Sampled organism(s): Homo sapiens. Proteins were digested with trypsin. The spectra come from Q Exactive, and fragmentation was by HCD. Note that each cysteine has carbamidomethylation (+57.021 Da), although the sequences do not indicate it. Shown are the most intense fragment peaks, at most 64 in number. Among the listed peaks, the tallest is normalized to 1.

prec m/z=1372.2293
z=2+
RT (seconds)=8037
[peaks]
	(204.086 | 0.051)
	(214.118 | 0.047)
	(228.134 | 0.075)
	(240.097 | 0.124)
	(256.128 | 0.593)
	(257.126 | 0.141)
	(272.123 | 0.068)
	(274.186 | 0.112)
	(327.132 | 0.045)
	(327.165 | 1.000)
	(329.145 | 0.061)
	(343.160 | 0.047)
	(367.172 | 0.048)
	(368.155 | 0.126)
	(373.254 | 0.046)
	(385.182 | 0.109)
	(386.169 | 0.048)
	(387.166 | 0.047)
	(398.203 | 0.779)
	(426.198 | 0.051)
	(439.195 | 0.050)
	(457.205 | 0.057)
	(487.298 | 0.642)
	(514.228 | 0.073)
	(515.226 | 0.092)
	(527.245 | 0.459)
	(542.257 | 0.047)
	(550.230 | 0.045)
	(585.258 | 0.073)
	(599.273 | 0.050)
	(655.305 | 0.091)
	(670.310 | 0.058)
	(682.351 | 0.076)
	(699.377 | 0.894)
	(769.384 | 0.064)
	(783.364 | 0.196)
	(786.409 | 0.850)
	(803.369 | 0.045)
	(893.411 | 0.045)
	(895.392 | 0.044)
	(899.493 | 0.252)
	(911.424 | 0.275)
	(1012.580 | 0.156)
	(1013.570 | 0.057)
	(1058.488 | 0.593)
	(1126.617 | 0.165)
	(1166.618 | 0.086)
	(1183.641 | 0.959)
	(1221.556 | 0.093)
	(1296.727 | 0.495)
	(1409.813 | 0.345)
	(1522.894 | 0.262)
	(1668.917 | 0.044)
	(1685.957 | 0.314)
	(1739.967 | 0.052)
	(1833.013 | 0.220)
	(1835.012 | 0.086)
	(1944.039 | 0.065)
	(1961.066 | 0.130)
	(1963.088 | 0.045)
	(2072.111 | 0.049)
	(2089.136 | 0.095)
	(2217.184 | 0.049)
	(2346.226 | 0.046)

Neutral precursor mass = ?
Evaluating 2 × (m/z − 1.00728) gives 2742.444 Da.

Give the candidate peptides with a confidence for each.
(+42.01)-AAAAAEQQQFYLLLGNLLSPDNVVR
Conf.: 99%

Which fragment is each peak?
m/z 274.186: y2
m/z 373.254: y3
m/z 487.298: y4
m/z 699.377: y6
m/z 786.409: y7
m/z 899.493: y8
m/z 1012.580: y9
m/z 1126.617: y10
m/z 1183.641: y11
m/z 1296.727: y12
m/z 1409.813: y13
m/z 1522.894: y14
m/z 1685.957: y15
m/z 1833.013: y16
m/z 1961.066: y17
m/z 2089.136: y18
m/z 2217.184: y19
m/z 2346.226: y20
m/z 256.128: b3
m/z 327.165: b4
m/z 398.203: b5
m/z 527.245: b6
m/z 655.305: b7
m/z 783.364: b8
m/z 911.424: b9
m/z 1058.488: b10
m/z 1221.556: b11
m/z 682.351: y6-NH3
m/z 769.384: y7-NH3
m/z 1166.618: y11-NH3
m/z 1668.917: y15-NH3
m/z 1944.039: y17-NH3
m/z 2072.111: y18-NH3
m/z 893.411: b9-H2O
m/z 228.134: a3
m/z 214.118: int(NV)
m/z 257.126: int(QQ)
m/z 272.123: int(AAE)
m/z 327.132: int(PDN)
m/z 329.145: int(AEQ)
m/z 343.160: int(AAAE)
m/z 368.155: int(EQQ-H2O)
m/z 385.182: int(QQQ)
m/z 386.169: int(EQQ)
m/z 426.198: int(PDNV)
m/z 439.195: int(QFY)
m/z 457.205: int(AEQQ)
m/z 514.228: int(EQQQ)